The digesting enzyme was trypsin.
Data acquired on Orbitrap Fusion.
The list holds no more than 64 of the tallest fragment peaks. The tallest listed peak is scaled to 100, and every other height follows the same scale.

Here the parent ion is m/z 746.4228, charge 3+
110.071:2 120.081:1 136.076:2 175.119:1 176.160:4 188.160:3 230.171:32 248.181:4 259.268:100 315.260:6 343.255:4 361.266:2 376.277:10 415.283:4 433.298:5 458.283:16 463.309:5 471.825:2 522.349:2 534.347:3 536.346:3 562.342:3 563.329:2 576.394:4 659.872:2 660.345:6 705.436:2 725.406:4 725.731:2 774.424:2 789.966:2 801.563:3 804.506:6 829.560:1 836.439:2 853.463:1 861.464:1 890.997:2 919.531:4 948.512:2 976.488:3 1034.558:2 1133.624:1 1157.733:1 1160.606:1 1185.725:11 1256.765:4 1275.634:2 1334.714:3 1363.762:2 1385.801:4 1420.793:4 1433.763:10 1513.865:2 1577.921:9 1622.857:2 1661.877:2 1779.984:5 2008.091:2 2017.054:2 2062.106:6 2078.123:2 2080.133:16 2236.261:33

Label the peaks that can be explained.
y1 +K[TMT6plex] = 376.28 | y2 +S = 463.31 | y3 +L = 576.39 | y4 +E = 705.44 | y5 +V = 804.51 | y6 +D = 919.53 | y7 +D = 1034.56 | y8 +V = 1133.62 | y10 +SK[TMT6plex] = 1577.92 | y12 +SN[Deamidated] = 1779.98 | b1 +[TMT6plex]-I = 343.26 | b2 +N[Deamidated] = 458.28 | b4 +SN[Deamidated] = 660.35 | b8++ = 659.87 | b9 +D = 1433.76 | b11 +VE = 1661.88 | a1 = 315.26 | cleaved tag = 230.17

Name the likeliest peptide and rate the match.
1. [TMT6plex]-IN[Deamidated]SN[Deamidated]SK[TMT6plex]VDDVELSK[TMT6plex] (high, 99%)

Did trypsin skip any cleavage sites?
1 found, after K6.

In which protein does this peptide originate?
ATP-dependent Clp protease ATP-binding subunit ClpX (clpX, P50866), residues 96 to 109.